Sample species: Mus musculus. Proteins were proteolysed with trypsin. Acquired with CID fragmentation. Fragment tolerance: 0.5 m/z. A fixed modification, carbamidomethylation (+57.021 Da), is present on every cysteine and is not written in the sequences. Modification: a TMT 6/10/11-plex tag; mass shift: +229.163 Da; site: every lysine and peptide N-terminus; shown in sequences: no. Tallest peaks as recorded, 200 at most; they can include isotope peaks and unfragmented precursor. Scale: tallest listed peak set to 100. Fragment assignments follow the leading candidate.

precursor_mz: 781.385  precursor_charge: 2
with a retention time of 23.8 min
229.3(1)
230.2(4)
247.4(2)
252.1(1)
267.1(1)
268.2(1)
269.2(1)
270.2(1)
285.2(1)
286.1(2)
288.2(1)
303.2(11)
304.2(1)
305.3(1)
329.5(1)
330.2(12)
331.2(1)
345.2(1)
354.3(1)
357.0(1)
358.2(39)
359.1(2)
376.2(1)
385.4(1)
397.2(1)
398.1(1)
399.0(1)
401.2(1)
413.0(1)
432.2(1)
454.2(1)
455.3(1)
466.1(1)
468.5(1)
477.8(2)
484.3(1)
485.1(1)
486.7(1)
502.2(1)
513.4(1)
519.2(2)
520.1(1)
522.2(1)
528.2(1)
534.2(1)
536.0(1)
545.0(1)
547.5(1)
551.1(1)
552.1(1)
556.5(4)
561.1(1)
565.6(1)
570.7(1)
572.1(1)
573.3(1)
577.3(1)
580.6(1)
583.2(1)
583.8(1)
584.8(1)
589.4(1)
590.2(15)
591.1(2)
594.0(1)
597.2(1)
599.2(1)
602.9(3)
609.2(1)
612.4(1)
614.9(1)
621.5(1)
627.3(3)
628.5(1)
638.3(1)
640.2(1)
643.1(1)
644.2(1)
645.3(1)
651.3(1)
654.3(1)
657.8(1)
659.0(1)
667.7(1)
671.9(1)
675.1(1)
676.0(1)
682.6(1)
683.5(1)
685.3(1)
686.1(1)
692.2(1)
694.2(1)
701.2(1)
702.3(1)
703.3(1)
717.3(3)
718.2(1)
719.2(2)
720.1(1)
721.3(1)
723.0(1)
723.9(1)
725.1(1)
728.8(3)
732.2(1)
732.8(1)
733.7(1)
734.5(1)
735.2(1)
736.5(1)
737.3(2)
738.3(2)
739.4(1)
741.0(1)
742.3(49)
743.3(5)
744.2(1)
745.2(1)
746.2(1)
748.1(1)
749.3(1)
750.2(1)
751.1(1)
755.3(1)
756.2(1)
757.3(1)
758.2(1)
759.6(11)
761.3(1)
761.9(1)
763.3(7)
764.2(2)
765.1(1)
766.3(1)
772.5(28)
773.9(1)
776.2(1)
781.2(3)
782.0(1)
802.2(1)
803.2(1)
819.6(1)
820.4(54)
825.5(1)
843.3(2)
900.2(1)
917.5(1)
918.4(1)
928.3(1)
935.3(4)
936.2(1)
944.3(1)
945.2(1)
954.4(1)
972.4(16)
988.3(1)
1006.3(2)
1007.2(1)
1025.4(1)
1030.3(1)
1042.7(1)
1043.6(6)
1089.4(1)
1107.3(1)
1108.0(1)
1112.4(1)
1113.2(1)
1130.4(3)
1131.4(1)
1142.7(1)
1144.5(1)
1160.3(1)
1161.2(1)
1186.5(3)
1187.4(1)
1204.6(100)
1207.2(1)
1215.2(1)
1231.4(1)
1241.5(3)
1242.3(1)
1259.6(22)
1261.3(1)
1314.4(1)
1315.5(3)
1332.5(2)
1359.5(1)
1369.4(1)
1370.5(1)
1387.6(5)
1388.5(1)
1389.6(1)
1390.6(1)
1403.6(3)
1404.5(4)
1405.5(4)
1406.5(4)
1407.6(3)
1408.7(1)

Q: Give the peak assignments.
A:
ion	m/z
y2	303.2
y5	590.2
y7	820.4
y8	935.3
y9	1006.3
y11	1204.6
y11 2+	602.9
b1	358.2
b3	556.5
b4	627.3
b5	742.3
b6	843.3
b7	972.4
b8	1043.6
b9	1130.4
b10	1259.6
b11	1387.6
y11-H2O	1186.5
b10-H2O	1241.5
a1	330.2
parent-H2O 2+	772.5
b1 isotope	359.1
y5 isotope	591.1
b5 isotope	743.3
y8 isotope	936.2
y9 isotope	1007.2
b9 isotope	1131.4
y11-H2O isotope	1187.4
b10-H2O isotope	1242.3
b11 isotope	1388.5

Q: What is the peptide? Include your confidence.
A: QPTADTEASEQR, confident, 99%

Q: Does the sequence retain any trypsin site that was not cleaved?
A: Missed sites: 0.

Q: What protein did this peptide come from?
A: Nucleoporin NUP188 (Nup188, Q6ZQH8), residues 1544 to 1555.